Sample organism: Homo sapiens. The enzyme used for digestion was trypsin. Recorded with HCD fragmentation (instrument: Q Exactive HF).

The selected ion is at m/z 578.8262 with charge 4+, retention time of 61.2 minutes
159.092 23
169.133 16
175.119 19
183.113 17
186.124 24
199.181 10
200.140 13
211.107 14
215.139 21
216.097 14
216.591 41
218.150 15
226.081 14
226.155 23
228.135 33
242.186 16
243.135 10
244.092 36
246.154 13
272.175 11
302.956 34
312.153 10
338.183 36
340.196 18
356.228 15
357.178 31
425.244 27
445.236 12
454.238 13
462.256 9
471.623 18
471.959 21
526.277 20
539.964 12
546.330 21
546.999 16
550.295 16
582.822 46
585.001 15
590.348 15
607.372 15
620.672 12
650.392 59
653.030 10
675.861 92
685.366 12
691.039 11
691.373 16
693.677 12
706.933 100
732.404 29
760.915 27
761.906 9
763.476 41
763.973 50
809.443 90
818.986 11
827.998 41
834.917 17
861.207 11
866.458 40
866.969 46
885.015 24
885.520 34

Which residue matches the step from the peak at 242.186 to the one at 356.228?
The two peaks differ by 114.042; this matches asparagine (N), residue mass 114.043.

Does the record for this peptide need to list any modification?
No, none.

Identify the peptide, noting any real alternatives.
LKNPKNPGLWLESVRLEYR
ID confidence: firm

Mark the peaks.
y1 = 175.119 | y2 = 338.183 | y8 2+ = 526.277 | y9 2+ = 582.822 | y10 2+ = 675.861 | y11 2+ = 732.404 | y12 2+ = 760.915 | y13 2+ = 809.443 | y13 3+ = 539.964 | y14 2+ = 866.458 | y15 3+ = 620.672 | y16 3+ = 653.030 | y17 3+ = 691.039 | b2 = 242.186 | b3 = 356.228 | b8 2+ = 425.244 | int. KNP = 340.196 | int. NPKN = 454.238 | W immonium = 159.092 | y17 3+ iso1 = 691.373

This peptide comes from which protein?
Pre-mRNA-processing factor 6 (PRPF6, O94906), residues 771 to 789.

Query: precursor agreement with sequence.
From the calculated m/z, 578.8273, an error of -1.9 ppm follows.